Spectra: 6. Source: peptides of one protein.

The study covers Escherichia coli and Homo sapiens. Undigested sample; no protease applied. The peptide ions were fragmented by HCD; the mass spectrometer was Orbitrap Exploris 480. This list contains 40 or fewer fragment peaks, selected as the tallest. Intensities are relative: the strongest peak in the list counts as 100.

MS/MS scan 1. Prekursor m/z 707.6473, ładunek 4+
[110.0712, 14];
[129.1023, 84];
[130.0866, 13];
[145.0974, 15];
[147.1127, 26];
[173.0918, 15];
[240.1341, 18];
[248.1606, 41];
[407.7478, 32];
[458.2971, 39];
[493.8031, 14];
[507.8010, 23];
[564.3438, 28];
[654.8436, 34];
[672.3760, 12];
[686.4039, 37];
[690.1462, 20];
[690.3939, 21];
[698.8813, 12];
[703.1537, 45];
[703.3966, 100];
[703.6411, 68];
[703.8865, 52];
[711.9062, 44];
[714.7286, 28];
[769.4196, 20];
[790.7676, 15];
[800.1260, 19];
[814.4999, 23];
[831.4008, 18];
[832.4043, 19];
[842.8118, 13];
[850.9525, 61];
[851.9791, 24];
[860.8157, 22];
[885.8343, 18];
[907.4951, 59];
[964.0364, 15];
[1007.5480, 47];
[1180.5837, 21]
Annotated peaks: 147.1127 is y1; 248.1606 is y2; 458.2971 is y4; 686.4039 is y6; 814.4999 is y7; 711.9062 is y12^2+; 769.4196 is y13^2+; 850.9525 is y14^2+; 907.4951 is y15^2+; 964.0364 is y16^2+; 800.1260 is y20^3+; 842.8118 is y21^3+; 885.8343 is y22^3+; 173.0918 is b2; 407.7478 is b7^2+; 507.8010 is b9^2+; 564.3438 is b10^2+; 1007.5480 is b17^2+; 714.7286 is b18^3+; 790.7676 is b20^3+; 860.8157 is b22^3+; 129.1023 is y1-H2O; 130.0866 is y1-NH3; 145.0974 is a2; 110.0712 is imm(H)
Ranked matches:
1. ATEKKQKSILYDERSVHKVEPITK (confidence 99%)

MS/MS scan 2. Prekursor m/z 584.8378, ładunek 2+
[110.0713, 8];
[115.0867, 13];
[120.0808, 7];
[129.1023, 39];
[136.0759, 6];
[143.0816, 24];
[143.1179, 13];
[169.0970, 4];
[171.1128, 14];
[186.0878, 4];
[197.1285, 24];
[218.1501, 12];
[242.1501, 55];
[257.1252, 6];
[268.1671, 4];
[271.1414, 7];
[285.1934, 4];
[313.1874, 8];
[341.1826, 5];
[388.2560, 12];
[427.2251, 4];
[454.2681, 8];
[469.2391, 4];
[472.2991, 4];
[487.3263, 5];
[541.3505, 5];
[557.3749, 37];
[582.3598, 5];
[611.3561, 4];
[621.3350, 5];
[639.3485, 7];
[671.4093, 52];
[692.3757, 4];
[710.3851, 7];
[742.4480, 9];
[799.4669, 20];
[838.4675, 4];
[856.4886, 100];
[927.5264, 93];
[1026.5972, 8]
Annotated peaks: 218.1501 is y2; 388.2560 is y4; 487.3263 is y5; 671.4093 is y7; 742.4480 is y8; 799.4669 is y9; 856.4886 is y10; 927.5264 is y11; 1026.5972 is y12; 143.0816 is b2; 242.1501 is b3; 313.1874 is b4; 115.0867 is a2; 285.1934 is a4; 143.1179 is AV-CO internal; 169.0970 is AP internal; 171.1128 is AV internal; 186.0878 is AGG internal; 257.1252 is AGGA internal; 341.1826 is PSVG internal; 454.2681 is PSVGI internal; 582.3598 is PSVGIK internal
Ranked matches:
1. AAVAGGAPSVGIKA (confidence 99%)

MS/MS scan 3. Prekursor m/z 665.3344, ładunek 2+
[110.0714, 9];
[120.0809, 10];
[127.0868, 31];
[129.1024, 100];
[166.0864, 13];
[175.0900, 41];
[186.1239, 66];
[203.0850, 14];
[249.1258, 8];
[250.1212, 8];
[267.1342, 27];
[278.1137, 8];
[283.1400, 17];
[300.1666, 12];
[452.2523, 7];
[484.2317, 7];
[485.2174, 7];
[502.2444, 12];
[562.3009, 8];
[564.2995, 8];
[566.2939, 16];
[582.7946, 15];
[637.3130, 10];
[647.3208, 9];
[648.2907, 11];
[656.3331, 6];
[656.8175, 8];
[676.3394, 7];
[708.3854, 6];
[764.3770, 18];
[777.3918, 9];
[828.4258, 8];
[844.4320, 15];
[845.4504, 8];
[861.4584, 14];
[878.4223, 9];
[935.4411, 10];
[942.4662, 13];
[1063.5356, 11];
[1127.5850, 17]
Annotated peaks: 166.0864 is y1; 267.1342 is y2; 452.2523 is y4; 566.2939 is y5; 828.4258 is y7; 942.4662 is y8; 1127.5850 is y10; 564.2995 is y10^2+; 203.0850 is b2; 502.2444 is b5; 764.3770 is b7; 878.4223 is b8; 935.4411 is b9; 1063.5356 is b10; 582.7946 is b11^2+; 249.1258 is y2-H2O; 484.2317 is b5-H2O; 485.2174 is b5-NH3; 175.0900 is a2; 656.3331 is prec-H2O^2+; 656.8175 is prec-NH3^2+; 186.1239 is GK internal; 250.1212 is NY-CO internal; 278.1137 is NY internal; 300.1666 is GKN internal; 120.0809 is imm(F)
Ranked matches:
1. AMGKNYVNGKTF (confidence 99%)

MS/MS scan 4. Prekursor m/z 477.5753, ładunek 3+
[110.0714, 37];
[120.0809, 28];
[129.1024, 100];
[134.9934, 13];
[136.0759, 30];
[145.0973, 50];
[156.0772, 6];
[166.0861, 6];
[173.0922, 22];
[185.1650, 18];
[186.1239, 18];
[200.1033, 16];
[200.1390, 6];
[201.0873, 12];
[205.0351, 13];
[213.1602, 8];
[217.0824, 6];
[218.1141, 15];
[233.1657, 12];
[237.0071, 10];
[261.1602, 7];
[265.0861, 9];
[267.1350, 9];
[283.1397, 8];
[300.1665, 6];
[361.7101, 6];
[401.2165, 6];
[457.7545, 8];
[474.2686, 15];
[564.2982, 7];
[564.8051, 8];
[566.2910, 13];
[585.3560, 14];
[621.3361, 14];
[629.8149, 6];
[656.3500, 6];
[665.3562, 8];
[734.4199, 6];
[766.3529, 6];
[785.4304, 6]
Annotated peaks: 166.0861 is y1; 267.1350 is y2; 566.2910 is y5; 665.3562 is y6; 564.2982 is y10^2+; 629.8149 is y11^2+; 173.0922 is b2; 766.3529 is b7; 218.1141 is y4-NH3^2+; 145.0973 is a2; 300.1665 is GKN internal; 401.2165 is NGKT internal; 120.0809 is imm(F); 136.0759 is imm(Y); 564.8051 is y10^2+ isotope
Ranked matches:
1. TAMGKNYVNGKTF (confidence 99%)

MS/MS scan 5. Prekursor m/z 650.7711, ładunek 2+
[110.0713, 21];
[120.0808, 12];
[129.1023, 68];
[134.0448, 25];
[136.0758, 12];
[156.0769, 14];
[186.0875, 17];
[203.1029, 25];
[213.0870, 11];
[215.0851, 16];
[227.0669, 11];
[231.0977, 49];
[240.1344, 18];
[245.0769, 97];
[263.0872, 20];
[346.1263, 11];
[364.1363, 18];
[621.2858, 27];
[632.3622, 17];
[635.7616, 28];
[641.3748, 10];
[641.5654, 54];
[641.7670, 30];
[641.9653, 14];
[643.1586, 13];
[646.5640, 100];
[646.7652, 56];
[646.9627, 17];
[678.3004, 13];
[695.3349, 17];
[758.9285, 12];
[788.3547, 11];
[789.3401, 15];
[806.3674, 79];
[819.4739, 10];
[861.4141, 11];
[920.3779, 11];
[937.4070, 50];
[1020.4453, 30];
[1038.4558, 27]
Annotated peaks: 134.0448 is y1; 263.0872 is y2; 364.1363 is y3; 621.2858 is b5; 806.3674 is b7; 937.4070 is b8; 1038.4558 is b9; 245.0769 is y2-H2O; 346.1263 is y3-H2O; 240.1344 is b2-H2O; 788.3547 is b7-H2O; 789.3401 is b7-NH3; 920.3779 is b8-NH3; 1020.4453 is b9-H2O; 641.7670 is prec-H2O^2+; 186.0875 is GQ internal; 203.1029 is TE-CO internal; 213.0870 is TE-H2O internal; 231.0977 is TE internal; 120.0808 is imm(F)
Ranked matches:
1. KESFEGQMTED (confidence 99%)

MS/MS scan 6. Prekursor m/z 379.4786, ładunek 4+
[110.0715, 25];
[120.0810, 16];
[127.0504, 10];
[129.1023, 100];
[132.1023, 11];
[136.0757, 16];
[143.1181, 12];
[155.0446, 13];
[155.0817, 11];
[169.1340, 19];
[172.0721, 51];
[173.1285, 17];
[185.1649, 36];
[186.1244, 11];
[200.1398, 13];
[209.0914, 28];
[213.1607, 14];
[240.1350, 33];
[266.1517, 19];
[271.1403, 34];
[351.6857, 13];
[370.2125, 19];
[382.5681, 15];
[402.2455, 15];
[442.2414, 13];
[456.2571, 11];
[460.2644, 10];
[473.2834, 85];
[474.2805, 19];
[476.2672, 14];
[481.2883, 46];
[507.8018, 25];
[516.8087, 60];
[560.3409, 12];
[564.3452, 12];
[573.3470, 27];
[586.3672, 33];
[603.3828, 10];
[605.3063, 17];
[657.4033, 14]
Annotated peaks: 132.1023 is y1; 603.3828 is y5; 481.2883 is y8^2+; 516.8087 is y9^2+; 573.3470 is y10^2+; 382.5681 is y10^3+; 172.0721 is b2; 271.1403 is b3; 370.2125 is b4; 507.8018 is y9-H2O^2+; 564.3452 is y10-H2O^2+; 155.0446 is b2-NH3
Ranked matches:
1. NGVVLATEKKQKSI (confidence 99%)

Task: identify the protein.
Proteasome subunit alpha type-2 (PSMA2, P25787, Homo sapiens).

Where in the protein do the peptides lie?
AAVAGGAPSVGIKA (27-40), NGVVLATEKKQKSI (42-55), ATEKKQKSILYDERSVHKVEPITK (47-70), TAMGKNYVNGKTF (161-173), AMGKNYVNGKTF (162-173), KESFEGQMTED (196-206).

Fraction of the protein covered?
Covered: 67 of 234 residues = 29%.